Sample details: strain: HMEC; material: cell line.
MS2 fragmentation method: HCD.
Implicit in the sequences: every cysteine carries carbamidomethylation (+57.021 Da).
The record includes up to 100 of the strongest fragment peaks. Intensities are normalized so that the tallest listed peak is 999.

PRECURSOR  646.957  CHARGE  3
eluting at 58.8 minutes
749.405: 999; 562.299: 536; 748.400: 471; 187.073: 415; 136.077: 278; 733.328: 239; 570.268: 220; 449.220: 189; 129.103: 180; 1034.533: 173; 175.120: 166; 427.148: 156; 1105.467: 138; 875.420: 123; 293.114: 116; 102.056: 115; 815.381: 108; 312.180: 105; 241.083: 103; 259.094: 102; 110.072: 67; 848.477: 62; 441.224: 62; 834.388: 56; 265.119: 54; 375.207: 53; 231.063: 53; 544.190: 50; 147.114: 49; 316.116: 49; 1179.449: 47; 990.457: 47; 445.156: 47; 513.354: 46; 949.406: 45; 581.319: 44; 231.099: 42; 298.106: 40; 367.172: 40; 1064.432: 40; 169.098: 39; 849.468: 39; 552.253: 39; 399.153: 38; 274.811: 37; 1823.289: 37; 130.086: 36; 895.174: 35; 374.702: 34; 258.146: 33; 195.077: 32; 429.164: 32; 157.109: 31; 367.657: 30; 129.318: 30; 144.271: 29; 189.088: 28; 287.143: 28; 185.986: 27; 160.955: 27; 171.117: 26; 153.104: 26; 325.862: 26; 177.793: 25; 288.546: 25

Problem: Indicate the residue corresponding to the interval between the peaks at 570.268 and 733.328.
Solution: The gap equals 163.060 and corresponds to tyrosine (Y), which has a residue mass of 163.063.

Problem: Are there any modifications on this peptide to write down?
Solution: No, there is none to report.

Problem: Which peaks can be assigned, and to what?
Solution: 175.120 is y(1), 312.180 is y(2), 441.224 is y(3), 570.268 is y(4), 733.328 is y(5), 367.172 is y(5)(2+), 834.388 is y(6), 949.406 is y(7), 1064.432 is y(8), 1179.449 is y(9), 449.220 is b(3), 562.299 is b(4), 875.420 is b(7), 990.457 is b(8), 1105.467 is b(9), 157.109 is y(1)-18, 552.253 is y(4)-18, 429.164 is int. PTDD, 544.190 is int. PTDDD, 102.056 is immonium E, 110.072 is immonium H, 136.077 is immonium Y

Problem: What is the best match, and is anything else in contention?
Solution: RYELPTDDDTYEEHR
Assignment confidence: 0.99

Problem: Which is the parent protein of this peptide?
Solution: E3 ubiquitin-protein ligase RNF181 (RNF181, Q9P0P0), residues 117 to 131.